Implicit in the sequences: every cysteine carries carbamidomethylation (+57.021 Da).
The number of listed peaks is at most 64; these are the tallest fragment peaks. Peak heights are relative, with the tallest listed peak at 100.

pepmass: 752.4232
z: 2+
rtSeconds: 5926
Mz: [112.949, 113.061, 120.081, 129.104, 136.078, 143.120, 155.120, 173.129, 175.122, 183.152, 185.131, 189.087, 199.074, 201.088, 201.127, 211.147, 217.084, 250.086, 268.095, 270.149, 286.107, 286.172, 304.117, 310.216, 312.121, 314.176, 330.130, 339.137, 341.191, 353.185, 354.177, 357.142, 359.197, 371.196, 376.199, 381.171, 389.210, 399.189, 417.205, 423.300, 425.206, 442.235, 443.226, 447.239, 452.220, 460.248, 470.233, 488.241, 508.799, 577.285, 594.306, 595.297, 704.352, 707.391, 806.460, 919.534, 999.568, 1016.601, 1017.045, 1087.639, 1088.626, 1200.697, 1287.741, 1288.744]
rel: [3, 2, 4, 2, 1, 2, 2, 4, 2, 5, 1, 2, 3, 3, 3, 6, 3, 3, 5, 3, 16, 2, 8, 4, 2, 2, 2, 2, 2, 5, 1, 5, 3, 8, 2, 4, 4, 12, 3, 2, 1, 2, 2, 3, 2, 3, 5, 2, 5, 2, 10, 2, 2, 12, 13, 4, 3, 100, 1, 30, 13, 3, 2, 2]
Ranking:
- ESSIAPIVIFASNR: secure
Intensity explained: 76%; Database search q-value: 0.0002; Observed mass: 1502.832 Da; Cleavage: one end was not made by the enzyme
Assigned peaks: Imm-F at 120.081; internal SI-CO at 173.129; y1 at 175.122; internal PI-CO at 183.152; internal IA at 185.131; a2 at 189.087; b2-H2O at 199.074; internal SI at 201.127; internal PI at 211.147; b2 at 217.084; b3-H2O at 286.107; b3 at 304.117; internal PIV at 310.216; internal SSIA at 359.197; y3 at 376.199; a4 at 389.210; b4-H2O at 399.189; b4 at 417.205; internal PIVI at 423.300; y4 at 447.239; a5 at 460.248; b5-H2O at 470.233; b5 at 488.241; y9++ at 508.799; y5-NH3 at 577.285; y5 at 594.306; y6 at 707.391; y7 at 806.460; y8 at 919.534; y9-NH3 at 999.568; y9 at 1016.601; y10 at 1087.639; y12 at 1287.741; y12 M+1 at 1288.744

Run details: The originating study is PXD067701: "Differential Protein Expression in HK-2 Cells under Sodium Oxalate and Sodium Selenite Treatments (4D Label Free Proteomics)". Sample: Homo sapiens. Sample conditions: strain: HK-2; material: cells. Proteins were proteolysed with trypsin. The measurements used Q Exactive as the mass spectrometer and HCD for fragmentation.